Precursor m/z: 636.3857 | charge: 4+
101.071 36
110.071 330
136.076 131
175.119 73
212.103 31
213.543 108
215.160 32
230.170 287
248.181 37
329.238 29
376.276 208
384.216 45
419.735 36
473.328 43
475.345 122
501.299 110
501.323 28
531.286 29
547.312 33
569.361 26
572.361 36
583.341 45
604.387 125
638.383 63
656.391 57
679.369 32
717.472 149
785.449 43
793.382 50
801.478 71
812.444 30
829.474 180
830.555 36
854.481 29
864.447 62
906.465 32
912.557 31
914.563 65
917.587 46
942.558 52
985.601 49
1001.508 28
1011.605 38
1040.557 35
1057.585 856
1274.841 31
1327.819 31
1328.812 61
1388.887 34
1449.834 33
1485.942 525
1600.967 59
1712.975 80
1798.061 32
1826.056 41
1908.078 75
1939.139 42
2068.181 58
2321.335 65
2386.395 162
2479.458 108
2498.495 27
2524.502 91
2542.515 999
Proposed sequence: (tmt)-RDVTQLDPNK(tmt)SLLEVK(tmt) [almost certain, 99%]
Modified residues: a TMT 6/10/11-plex tag on the N-terminus, a TMT 6/10/11-plex tag on K10 and a TMT 6/10/11-plex tag on K16; Monoisotopic mass: 2541.5099 Da; Error: +1.5 ppm; Explained intensity: 68%; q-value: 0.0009; Organism: Homo sapiens; Residues the ladder does not order: R1-D2, V3-Q5
Ion assignments: 376.276 [y1] | 475.345 [y2] | 604.387 [y3] | 717.472 [y4] | 830.555 [y5] | 917.587 [y6] | 1274.841 [y7] | 1388.887 [y8] | 1485.942 [y9] | 1600.967 [y10] | 501.299 [b2] | 829.474 [b5] | 942.558 [b6] | 1057.585 [b7] | 1712.975 [b11] | 1826.056 [b12] | 1939.139 [b13] | 2068.181 [b14] | 912.557 [y12-H2O++] | 583.341 [b3-NH3] | 812.444 [b5-NH3] | 1040.557 [b7-NH3] | 801.478 [a5] | 914.563 [a6] | 1798.061 [a12] | 2542.515 [precursor] | 212.103 [PN internal] | 569.361 [PNK(tmt) internal] | 656.391 [PNK(tmt)S internal] | 101.071 [immonium Q] | 230.170 [tag ion]

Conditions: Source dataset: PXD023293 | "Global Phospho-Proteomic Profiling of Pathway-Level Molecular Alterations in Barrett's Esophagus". The sample was sourced from Homo sapiens. The sample: material: esophageal biopsy; multiplexed: Barrett's esophagus, paired adjacent normal and non-Barrett's control biopsies. Cleavage enzyme: trypsin. Measured on Q Exactive HF-X. Where isotope peaks gave a fragment's charge, it was converted to its singly charged m/z.